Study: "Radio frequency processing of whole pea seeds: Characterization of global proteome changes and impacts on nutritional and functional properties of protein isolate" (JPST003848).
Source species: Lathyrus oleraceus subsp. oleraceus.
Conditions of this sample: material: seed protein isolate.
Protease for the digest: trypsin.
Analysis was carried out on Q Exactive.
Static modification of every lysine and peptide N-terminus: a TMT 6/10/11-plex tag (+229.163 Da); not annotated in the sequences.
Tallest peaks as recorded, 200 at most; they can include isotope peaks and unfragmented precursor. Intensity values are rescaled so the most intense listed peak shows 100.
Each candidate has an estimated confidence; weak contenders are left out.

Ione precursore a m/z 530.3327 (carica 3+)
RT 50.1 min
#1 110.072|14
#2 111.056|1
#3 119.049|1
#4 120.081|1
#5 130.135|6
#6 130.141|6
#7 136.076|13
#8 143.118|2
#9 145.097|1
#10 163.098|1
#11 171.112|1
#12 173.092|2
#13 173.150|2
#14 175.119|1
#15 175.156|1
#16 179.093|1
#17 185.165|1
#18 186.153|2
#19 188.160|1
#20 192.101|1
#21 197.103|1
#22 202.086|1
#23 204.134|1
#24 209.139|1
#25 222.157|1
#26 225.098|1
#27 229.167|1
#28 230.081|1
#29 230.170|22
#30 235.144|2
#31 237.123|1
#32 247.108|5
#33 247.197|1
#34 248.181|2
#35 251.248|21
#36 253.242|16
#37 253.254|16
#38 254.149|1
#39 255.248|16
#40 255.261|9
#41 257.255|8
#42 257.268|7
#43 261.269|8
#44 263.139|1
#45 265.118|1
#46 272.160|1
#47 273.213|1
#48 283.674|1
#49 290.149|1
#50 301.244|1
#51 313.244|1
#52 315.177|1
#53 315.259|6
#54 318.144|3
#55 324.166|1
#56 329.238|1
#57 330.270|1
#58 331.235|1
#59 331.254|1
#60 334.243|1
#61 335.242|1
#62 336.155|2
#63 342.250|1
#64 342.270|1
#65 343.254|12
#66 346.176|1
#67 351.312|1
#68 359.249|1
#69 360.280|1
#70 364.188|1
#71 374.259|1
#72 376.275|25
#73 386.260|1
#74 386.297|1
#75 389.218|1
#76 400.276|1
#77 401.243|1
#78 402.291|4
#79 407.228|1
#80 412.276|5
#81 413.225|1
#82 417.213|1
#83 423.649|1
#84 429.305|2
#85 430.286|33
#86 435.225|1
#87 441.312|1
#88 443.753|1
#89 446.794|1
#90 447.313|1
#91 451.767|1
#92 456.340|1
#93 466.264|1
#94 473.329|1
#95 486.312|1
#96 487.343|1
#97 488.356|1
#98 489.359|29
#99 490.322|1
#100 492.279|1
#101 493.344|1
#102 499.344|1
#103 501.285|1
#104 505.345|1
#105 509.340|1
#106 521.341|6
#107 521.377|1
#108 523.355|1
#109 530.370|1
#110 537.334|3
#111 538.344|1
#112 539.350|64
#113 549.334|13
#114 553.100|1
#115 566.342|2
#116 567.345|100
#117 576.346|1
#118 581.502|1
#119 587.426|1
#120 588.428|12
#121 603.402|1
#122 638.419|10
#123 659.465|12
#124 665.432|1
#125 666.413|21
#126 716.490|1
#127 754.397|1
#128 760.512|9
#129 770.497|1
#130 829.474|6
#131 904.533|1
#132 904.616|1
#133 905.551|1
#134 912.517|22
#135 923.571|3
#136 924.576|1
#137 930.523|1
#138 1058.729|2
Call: LSHVYTAVLK
Confidence: 99%
Other possibilities: none close
Modified residues: only the fixed ones; Elemental formula: C69[13C]8H127N15[15N]2O18; Error: +0.5 ppm; Matched intensity: 74%; Cleavages seen: 9 of 9; Observed mass: 1587.976 Da
Explained peaks: imm H = 110.07 | reporter ion = 130.14 | reporter ion = 130.14 | imm Y = 136.08 | int. AV-CO = 143.12 | int. TA-CO = 145.10 | int. AV = 171.11 | int. TA = 173.09 | int. SH-CO = 197.10 | int. SH = 225.10 | intact tag = 230.17 | int. VY-CO = 235.14 | int. YT-CO = 237.12 | int. YT-H2O = 247.11 | int. TAV-H2O = 254.15 | int. VY = 263.14 | int. YT = 265.12 | int. TAV = 272.16 | a1 = 315.26 | int. YTA-H2O = 318.14 | int. SHV = 324.17 | int. YTA = 336.16 | b1 = 343.25 | int. VYT-H2O = 346.18 | y1-NH3 = 359.25 | int. VYT = 364.19 | y1 = 376.28 | a2 = 402.29 | b2-H2O = 412.28 | b2 = 430.29 | int. VYTA = 435.23 | y2 = 489.36 | b7-H2O++ = 492.28 | b7++ = 501.29 | a3 = 539.35 | b3-H2O = 549.33 | b3 = 567.35 | y3 = 588.43 | a4 = 638.42 | y4 = 659.47 | b4 = 666.41 | y5 = 760.51 | b5 = 829.47 | b6-H2O = 912.52 | y6 = 923.57 | y6 isotope = 924.58 | b6 = 930.52